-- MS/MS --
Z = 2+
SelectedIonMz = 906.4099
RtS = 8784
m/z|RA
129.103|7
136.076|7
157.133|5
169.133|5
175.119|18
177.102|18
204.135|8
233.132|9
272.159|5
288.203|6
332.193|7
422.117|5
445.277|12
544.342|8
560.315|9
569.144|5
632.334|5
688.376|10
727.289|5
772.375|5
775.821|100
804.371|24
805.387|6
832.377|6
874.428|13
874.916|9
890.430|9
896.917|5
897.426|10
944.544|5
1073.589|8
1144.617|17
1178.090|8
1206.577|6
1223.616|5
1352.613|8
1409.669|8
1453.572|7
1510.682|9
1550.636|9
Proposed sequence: [+57.0215]-FPSASDM[+15.9949]ESVQGSIQR
Confidence: tentative
Next best: none
Fragment ions: y15²⁺ at 804.371, y1 at 175.119, a1 at 177.102, y6 at 688.376, y5 at 560.315, y14 at 1510.682, y12 at 1352.613, y15-CH4SO²⁺ at 772.375

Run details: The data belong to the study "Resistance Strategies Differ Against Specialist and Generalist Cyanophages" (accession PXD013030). Experimental condition: organism: Synechococcus; treatment: cyanophage infection. For digestion, trypsin was used. The spectra come from Q Exactive, and fragmentation was by HCD.